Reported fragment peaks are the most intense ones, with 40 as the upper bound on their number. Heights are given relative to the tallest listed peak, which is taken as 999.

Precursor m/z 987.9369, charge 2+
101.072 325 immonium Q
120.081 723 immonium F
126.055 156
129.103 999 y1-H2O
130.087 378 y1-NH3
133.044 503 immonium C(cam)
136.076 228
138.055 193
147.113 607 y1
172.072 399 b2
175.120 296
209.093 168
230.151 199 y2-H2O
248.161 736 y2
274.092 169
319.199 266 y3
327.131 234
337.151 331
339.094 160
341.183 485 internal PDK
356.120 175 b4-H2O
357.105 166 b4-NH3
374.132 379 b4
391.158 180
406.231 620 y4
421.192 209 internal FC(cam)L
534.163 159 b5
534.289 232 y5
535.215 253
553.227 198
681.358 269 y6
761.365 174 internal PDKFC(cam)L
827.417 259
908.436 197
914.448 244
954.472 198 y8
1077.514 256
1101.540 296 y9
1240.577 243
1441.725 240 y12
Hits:
* NGSDC(cam)PDKFC(cam)LFQSATK (confidence 0.99)
Mods: carbamidomethylation on C5 and carbamidomethylation on C10; Calculated monoisotopic mass: 1973.8611 Da; Precursor error: -1.0 ppm; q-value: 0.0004; From protein: Transferrin (O97677); Protein positions: 6-22; Species: Equus caballus; Neutral mass: 1973.859 Da; Order taken from the database: N1-G2, S3-D4, P6-K8, C10-L11

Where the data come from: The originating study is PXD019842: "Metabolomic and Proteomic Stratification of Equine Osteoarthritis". The sample under study is from Equus caballus. Conditions of this sample: material: synovial fluid; extract: native (no depletion). Peptides were produced with trypsin as the protease. The instrument in this experiment was Q Exactive.